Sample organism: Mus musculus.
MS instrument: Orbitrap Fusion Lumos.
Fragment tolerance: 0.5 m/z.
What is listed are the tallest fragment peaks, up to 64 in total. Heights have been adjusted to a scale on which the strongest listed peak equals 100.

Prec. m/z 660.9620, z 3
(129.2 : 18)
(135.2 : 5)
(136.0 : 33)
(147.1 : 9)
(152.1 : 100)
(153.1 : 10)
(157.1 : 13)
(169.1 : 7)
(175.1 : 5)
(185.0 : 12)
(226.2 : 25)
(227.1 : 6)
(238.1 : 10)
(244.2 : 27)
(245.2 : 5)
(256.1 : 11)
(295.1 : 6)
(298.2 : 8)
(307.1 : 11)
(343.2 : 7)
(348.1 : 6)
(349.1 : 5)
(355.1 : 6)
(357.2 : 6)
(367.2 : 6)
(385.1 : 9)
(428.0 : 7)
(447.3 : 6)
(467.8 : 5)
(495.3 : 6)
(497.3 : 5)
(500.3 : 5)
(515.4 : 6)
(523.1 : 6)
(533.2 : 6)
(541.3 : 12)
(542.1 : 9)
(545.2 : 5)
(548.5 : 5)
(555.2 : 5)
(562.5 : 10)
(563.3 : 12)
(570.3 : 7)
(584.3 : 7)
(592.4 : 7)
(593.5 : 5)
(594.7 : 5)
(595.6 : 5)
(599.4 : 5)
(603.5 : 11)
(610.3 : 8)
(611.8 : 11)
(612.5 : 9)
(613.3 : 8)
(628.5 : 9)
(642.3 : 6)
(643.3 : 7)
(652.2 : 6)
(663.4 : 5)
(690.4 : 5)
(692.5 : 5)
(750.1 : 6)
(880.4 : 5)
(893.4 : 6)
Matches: no confident match
Neutral mass: 1979.864 Da